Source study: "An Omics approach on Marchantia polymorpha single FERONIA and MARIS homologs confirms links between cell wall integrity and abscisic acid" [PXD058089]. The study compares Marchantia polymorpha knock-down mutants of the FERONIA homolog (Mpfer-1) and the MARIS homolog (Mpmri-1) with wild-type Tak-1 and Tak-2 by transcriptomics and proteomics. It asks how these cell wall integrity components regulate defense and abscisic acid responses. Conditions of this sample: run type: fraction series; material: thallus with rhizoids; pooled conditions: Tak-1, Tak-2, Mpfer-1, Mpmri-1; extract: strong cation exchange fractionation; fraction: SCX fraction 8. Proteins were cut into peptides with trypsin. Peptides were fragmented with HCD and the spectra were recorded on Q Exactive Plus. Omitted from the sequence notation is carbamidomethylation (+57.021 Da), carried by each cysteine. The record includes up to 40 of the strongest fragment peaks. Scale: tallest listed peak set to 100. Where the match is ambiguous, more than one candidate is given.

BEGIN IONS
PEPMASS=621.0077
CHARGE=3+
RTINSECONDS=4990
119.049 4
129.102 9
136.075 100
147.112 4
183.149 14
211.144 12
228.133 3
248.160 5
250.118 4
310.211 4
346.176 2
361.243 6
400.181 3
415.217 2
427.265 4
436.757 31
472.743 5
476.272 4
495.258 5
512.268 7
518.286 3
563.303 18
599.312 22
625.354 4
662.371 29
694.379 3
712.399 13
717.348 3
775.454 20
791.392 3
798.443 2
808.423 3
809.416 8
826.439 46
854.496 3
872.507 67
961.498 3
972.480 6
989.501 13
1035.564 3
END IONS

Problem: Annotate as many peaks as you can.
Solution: 147.112 -> y1+ +K, 248.160 -> y2+ +T, 361.243 -> y3+ +L, 476.272 -> y4+ +D, 563.303 -> y5+ +S, 662.371 -> y6+ +V, 775.454 -> y7+ +L, 872.507 -> y8+ +P, 436.757 -> y8++, 1035.564 -> y9+ +Y, 518.286 -> y9++, 427.265 -> b5+, 599.312 -> b7+ +GD, 712.399 -> b8+ +L, 826.439 -> b9+ +N, 989.501 -> b10+ +Y, 495.258 -> b10++, 129.102 -> y1-H2O+, 854.496 -> y8-H2O+, 808.423 -> b9-H2O+, 809.416 -> b9-NH3+, 972.480 -> b10-NH3+, 798.443 -> a9+, 183.149 -> PL-CO internal, 211.144 -> PL internal, 228.133 -> LN internal, 310.211 -> PLV internal, 400.181 -> GDLN internal, 415.217 -> LVSD internal, 512.268 -> PLVSD internal, 625.354 -> PLVSDL internal, 136.075 -> Y immonium

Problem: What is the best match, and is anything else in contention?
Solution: KAGGLGDLNYPLVSDLTK (0.99)

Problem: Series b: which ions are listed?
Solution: b5, b7, b8, b9 and b10.

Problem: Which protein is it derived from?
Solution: thioredoxin-dependent peroxiredoxin (Mp_1g11790, A0AAF6AP48), residues 169 to 186; it is shared, with other genes numbering 1.

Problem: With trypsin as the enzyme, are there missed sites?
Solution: 1, located after K1.